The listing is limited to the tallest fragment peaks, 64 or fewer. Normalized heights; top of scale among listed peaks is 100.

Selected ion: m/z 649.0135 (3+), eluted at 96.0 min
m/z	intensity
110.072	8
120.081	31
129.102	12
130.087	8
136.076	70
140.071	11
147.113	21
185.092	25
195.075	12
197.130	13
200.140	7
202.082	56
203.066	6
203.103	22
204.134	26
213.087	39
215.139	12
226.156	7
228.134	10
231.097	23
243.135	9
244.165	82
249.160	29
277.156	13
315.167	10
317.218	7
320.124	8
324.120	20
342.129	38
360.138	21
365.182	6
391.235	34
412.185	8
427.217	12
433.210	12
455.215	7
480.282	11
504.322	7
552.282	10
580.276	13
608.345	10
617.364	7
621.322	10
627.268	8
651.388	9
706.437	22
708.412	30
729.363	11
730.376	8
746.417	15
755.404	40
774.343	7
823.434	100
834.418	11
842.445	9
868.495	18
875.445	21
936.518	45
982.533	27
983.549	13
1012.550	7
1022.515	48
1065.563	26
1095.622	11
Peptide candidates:
#1 VRPLNC(+45.99)IVAVSQNMGIGK (confidence 90%)
PTMs: methylthio (MMTS) blocking on C6 | Formula: C82H145N25O23S3 | Theoretical neutral mass: 1944.0107 Da | Precursor error: +4.1 ppm | Bond coverage: 7 of 17 | Neutral mass: 1944.019 Da
Peak labels: b2-NH3++ (120.081), y1-H2O (129.102), y1-NH3 (130.087), y1 (147.113), y2 (204.134), y3 (317.218), b6++ (365.182), b6 (729.363), y8 (834.418), b7 (842.445), b9 (1012.550)
Another precursor seems to contribute: SNLNIFQYIGK [z=2] - b2 (202.082), b3 (315.167), y4 (480.282), y5 (608.345), y7 (868.495), y9 (1095.622)

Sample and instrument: The sample derives from Rattus norvegicus. Sample details: strain: BXH6 recombinant inbred; material: liver; genotype: wild type. Enzyme used for proteolysis: trypsin. Data were collected with HCD fragmentation on Orbitrap Exploris 480.